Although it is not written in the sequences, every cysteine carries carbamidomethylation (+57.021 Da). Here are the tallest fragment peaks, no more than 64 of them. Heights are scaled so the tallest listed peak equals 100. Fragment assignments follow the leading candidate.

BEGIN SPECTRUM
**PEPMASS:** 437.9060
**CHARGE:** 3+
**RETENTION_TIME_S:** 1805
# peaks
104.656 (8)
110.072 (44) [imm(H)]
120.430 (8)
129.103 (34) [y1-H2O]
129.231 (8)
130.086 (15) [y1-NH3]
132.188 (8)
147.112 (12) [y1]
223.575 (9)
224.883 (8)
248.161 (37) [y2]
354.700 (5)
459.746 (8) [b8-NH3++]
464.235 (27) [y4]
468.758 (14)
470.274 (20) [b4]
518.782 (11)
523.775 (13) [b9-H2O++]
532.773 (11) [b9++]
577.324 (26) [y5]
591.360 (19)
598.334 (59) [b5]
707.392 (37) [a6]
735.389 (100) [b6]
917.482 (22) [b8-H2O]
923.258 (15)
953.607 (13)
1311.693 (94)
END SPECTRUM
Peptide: ARIEQHISETK
How sure: 99%
Error: +1.5 ppm; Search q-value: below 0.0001; Neutral mass: 1310.696 Da; Residues the ladder does not order: A1-E4, S8-E9

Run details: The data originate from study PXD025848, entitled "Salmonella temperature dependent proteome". The sample comes from Salmonella enterica subsp. enterica serovar Typhimurium str. 14028S. The sample: strain: 14028s (NCTC 12023); genotype: wild type; material: whole cell lysate; treatment: growth temperature 20 °C; medium: LB medium. The proteins were cleaved with trypsin. The instrument was Q Exactive.